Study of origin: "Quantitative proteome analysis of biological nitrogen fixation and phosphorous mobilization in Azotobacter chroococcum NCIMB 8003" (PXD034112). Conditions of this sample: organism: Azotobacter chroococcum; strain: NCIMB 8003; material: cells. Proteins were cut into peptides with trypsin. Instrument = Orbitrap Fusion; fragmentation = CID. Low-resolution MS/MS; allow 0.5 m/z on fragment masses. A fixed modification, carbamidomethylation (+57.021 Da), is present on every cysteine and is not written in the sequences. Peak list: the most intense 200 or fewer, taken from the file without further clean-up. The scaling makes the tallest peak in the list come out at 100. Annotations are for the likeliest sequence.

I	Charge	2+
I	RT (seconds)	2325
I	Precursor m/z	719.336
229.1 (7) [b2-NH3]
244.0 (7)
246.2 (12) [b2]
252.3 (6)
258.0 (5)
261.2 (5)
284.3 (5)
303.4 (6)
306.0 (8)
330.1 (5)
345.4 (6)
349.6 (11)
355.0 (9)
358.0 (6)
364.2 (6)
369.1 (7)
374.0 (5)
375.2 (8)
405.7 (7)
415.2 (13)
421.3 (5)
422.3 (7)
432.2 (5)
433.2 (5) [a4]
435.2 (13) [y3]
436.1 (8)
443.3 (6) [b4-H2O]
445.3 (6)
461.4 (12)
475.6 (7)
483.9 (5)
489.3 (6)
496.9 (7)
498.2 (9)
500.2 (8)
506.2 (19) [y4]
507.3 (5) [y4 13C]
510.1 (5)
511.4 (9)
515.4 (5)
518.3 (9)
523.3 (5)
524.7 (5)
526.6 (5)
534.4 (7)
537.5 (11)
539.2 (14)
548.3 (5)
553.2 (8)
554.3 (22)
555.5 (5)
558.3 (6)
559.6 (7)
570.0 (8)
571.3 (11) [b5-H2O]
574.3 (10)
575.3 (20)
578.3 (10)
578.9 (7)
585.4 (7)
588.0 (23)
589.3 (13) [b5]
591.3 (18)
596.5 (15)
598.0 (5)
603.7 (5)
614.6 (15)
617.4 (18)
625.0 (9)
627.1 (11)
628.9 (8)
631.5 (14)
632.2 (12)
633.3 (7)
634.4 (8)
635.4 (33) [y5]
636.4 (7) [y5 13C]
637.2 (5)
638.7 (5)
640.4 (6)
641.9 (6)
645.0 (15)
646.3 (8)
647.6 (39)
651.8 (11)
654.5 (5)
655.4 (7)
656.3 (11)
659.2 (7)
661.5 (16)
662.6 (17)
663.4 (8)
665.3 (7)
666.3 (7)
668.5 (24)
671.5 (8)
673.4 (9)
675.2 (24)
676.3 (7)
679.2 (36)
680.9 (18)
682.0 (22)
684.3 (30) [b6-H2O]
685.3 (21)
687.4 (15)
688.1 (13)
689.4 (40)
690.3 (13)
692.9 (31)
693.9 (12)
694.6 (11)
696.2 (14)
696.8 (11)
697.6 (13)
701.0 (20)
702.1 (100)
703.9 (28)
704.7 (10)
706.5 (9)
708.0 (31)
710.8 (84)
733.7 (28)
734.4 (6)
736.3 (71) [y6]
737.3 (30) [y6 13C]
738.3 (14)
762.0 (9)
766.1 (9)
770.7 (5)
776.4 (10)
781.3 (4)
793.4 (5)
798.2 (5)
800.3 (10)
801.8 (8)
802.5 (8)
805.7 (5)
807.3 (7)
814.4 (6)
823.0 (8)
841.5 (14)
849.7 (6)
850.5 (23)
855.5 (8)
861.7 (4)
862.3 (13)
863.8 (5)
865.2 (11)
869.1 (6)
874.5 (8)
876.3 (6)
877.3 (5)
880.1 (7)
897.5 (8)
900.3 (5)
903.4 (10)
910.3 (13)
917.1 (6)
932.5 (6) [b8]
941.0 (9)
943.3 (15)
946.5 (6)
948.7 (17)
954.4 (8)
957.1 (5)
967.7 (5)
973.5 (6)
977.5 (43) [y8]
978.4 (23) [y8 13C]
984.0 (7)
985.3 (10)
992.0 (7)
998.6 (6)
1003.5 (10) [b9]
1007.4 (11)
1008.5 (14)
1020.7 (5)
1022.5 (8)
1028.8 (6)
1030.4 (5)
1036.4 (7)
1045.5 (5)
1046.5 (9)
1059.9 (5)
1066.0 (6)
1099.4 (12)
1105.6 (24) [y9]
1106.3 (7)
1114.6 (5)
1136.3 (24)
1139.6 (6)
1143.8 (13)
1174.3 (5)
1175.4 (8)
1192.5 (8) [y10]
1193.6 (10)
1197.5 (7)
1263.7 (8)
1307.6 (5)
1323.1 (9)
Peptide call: MNSQQITEAEMR, 99%
PTMs: none | Calculated monoisotopic mass: 1436.6388 Da | Bond coverage: 8 of 11 | Measured neutral mass: 1436.657 Da | Order taken from the database: M1-N2, E10-R12